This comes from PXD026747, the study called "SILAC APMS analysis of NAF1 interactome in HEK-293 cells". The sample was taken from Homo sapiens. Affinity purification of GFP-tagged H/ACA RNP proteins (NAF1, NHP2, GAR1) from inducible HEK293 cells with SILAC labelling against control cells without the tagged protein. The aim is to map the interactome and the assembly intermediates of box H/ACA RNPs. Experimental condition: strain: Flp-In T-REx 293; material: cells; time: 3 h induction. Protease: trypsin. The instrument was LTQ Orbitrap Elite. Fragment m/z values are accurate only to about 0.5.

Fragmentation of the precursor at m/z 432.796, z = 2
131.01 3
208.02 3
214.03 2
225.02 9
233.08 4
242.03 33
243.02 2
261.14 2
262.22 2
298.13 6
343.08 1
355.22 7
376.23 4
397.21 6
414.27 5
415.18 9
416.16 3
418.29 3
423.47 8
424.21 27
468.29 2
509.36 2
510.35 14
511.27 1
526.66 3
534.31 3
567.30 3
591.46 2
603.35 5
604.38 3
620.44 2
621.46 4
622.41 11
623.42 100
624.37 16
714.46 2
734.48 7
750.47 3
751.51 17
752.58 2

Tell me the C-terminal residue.
Lysine, K.

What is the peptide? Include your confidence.
  IQLLVFK[+4.0251]: 99%

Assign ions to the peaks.
225.02 [b(2)-17] | 242.03 [b(2)] | 298.13 [y(2)] | 355.22 [b(3)] | 376.23 [y(6)^2] | 397.21 [y(3)] | 423.47 [prec-18^2] | 468.29 [b(4)] | 510.35 [y(4)] | 511.27 [y(4)+i] | 567.30 [b(5)] | 623.42 [y(5)] | 624.37 [y(5)+i] | 714.46 [b(6)] | 734.48 [y(6)-17] | 751.51 [y(6)] | 752.58 [y(6)+i]

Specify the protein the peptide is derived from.
Eukaryotic translation initiation factor 3 subunit L (EIF3L, Q9Y262), residues 488 to 494.

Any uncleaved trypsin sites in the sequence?
None present.

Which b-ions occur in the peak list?
b2, b3, b4, b5 and b6.